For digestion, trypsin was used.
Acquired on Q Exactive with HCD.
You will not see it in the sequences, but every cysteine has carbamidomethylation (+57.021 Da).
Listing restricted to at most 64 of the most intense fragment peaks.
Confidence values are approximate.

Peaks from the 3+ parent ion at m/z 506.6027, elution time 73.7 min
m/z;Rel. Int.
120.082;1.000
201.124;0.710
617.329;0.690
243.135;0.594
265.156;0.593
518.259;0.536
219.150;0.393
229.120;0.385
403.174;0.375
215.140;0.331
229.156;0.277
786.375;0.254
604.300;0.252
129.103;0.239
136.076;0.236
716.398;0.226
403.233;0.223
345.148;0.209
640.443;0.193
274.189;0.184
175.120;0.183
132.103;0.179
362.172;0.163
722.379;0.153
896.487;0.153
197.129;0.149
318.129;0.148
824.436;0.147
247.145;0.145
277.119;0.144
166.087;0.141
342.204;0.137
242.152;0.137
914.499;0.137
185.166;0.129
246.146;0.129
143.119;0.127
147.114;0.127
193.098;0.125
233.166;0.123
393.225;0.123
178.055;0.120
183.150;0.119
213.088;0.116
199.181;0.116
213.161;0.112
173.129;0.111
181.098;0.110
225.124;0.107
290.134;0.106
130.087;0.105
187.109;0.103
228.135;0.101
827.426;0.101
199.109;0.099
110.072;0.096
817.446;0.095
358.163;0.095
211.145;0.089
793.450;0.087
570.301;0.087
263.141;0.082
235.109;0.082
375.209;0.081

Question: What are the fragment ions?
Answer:
175.120: y1 +R
274.189: y2 +V
403.233: y3 +E
518.259: y4 +D
617.329: y5 +V
716.398: y6 +V
817.446: y7 +T
914.499: y8 +P
247.145: b2 +FV
362.172: b3 +D
604.300: b5 +LE
896.487: y8-H2O
570.301: y10-NH3++
219.150: a2
358.163: int. DLE
120.082: Imm-F

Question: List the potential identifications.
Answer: FVDLEPTVVDEVR (firm, 99%)

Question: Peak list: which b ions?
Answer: b2, b3 and b5.

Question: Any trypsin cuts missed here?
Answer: Missed sites: 0.